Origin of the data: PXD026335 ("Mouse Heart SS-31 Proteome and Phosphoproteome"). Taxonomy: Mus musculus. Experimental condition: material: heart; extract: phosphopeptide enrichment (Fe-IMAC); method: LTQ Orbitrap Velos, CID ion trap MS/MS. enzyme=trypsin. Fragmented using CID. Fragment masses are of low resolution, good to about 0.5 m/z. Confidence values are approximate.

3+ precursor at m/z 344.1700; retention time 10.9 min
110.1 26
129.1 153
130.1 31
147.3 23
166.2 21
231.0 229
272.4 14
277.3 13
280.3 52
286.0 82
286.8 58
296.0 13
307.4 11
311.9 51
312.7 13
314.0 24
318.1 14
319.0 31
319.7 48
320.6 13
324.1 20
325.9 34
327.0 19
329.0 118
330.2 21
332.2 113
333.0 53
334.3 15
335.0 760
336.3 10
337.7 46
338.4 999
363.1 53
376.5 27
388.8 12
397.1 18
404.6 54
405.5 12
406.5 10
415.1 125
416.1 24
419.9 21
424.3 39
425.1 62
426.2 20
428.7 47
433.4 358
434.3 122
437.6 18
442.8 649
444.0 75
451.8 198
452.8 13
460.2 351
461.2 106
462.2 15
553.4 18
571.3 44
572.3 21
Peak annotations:
ion	m/z
Imm-H	110.1
y1-H2O	129.1
b1	166.2
y4^2+	231.0
b6^2+	335.0
p-H2O^3+	338.4
y3	363.1
y7^2+	404.6
y8^2+	433.4
b8^2+	442.8
y4	460.2
y4 isotope	461.2
Proposed peptide: (+27.99)-HGGYKPTDK, probable, 90%
Modified residues: formylation on the N-terminus | Theoretical neutral mass: 1029.4880 Da | Explained intensity: 67% | Backbone bonds with an ion: 5 of 8 | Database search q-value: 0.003 | Measured neutral mass: 1029.488 Da | Order not shown by the fragments: G3-K5, T7-D8